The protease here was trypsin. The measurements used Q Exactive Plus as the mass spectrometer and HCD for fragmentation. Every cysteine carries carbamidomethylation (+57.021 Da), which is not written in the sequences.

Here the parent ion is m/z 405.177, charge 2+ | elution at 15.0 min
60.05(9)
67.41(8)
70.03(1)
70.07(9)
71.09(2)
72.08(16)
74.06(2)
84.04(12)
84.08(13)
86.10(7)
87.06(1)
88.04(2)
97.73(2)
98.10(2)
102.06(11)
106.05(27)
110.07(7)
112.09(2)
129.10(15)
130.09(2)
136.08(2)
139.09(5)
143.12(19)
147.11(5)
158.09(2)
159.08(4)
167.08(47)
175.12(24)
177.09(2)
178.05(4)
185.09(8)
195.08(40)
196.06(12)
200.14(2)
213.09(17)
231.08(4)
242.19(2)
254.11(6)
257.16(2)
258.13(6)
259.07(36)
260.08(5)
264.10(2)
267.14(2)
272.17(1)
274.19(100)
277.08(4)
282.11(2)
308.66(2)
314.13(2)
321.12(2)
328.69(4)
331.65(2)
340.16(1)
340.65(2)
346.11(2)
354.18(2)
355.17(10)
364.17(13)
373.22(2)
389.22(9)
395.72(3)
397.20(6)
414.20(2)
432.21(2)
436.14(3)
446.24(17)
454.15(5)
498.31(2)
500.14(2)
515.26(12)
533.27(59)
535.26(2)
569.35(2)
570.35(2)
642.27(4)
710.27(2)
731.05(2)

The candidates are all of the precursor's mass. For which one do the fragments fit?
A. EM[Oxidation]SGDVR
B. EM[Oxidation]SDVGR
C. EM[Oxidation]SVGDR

The peptide is EM[Oxidation]SGDVR (A).

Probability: 99%
Fragment annotation: 60.05 Imm-S, 72.08 Imm-V, 84.04 Imm-E-H2O, 88.04 Imm-D, 102.06 a1, 112.09 Imm-R-NH3, 158.09 y1-NH3, 175.12 y1, 213.09 b2-CH4SO, 257.16 y2-NH3, 258.13 y5-H2O 2+, 259.07 b2-H2O, 267.14 y5 2+, 274.19 y2, 277.08 b2, 308.66 y6-CH4SO 2+, 331.65 y6-H2O 2+, 340.65 y6 2+, 346.11 b3-H2O, 389.22 y3, 446.24 y4, 515.26 y5-H2O, 533.27 y5